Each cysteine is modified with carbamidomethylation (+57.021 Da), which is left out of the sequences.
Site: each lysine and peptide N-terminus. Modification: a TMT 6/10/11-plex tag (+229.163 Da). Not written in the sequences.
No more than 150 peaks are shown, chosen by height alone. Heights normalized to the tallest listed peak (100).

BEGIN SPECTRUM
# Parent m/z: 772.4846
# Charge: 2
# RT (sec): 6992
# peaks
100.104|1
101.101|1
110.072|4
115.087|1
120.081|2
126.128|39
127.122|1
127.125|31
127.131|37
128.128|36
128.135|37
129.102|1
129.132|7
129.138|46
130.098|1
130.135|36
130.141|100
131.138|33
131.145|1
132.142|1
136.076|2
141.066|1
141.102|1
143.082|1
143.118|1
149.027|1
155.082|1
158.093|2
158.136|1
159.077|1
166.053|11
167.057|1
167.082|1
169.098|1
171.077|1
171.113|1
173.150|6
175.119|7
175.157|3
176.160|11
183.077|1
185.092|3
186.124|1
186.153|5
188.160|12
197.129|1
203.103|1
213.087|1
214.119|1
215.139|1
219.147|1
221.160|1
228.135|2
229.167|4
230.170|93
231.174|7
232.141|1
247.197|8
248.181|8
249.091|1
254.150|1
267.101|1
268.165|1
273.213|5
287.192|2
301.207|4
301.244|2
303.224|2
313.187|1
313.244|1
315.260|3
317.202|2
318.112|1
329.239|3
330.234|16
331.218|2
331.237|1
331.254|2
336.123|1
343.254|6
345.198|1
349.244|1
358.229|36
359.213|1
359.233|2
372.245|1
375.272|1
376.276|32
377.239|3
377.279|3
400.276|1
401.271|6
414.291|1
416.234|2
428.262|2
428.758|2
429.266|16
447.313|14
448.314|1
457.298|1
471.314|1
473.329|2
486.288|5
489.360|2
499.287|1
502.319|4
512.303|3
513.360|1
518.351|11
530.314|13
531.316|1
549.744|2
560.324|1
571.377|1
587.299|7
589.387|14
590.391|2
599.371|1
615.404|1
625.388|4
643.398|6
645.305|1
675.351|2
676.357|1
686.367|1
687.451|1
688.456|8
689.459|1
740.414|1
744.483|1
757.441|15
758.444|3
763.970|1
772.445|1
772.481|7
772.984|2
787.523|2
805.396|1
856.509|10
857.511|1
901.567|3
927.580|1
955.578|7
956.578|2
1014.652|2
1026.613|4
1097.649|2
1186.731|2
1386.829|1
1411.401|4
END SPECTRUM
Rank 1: QATLNVVAAAK
Estimated confidence: 99%
Modified residues: only the fixed ones | Theoretical neutral mass: 1542.9499 Da | Intensity explained: 80% | Backbone bonds with an ion: 10 of 10 | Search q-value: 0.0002 | Residues the ladder does not order: none
Peak labels: 376.276 (y1) | 447.313 (y2) | 518.351 (y3) | 589.387 (y4) | 688.456 (y5) | 787.523 (y6) | 901.567 (y7) | 1014.652 (y8) | 1186.731 (y10) | 358.229 (b1) | 429.266 (b2) | 530.314 (b3) | 643.398 (b4) | 757.441 (b5) | 856.509 (b6) | 955.578 (b7) | 1026.613 (b8) | 1097.649 (b9) | 571.377 (y4-H2O) | 512.303 (b3-H2O) | 625.388 (b4-H2O) | 740.414 (b5-NH3) | 330.234 (a1) | 401.271 (a2) | 502.319 (a3) | 615.404 (a4) | 927.580 (a7) | 763.970 (parent-NH3++) | 772.481 (parent++) | 115.087 (internal AA-CO) | 143.082 (internal AA) | 143.118 (internal VA-CO) | 171.113 (internal VA) | 186.124 (internal NV-CO) | 197.129 (internal TL-H2O) | 214.119 (internal NV) | 215.139 (internal TL) | 228.135 (internal LN) | 313.187 (internal NVV) | 230.170 (cleaved tag) | 126.128 (reporter ion) | 127.122 (reporter ion) | 127.125 (reporter ion) | 127.131 (reporter ion) | 128.128 (reporter ion) | 128.135 (reporter ion) | 129.132 (reporter ion) | 129.138 (reporter ion) | 130.135 (reporter ion) | 130.141 (reporter ion) | 131.138 (reporter ion) | 131.145 (reporter ion) | 132.142 (reporter ion isotope) | 231.174 (cleaved tag isotope) | 331.237 (a1 isotope) | 359.233 (b1 isotope) | 377.279 (y1 isotope) | 448.314 (y2 isotope) | 531.316 (b3 isotope) | 590.391 (y4 isotope) | 689.459 (y5 isotope) | 758.444 (b5 isotope) | 772.984 (parent++ isotope) | 857.511 (b6 isotope) | 956.578 (b7 isotope)

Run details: Proteolysis was carried out with trypsin. Note that the data were acquired on Q Exactive HF with HCD fragmentation.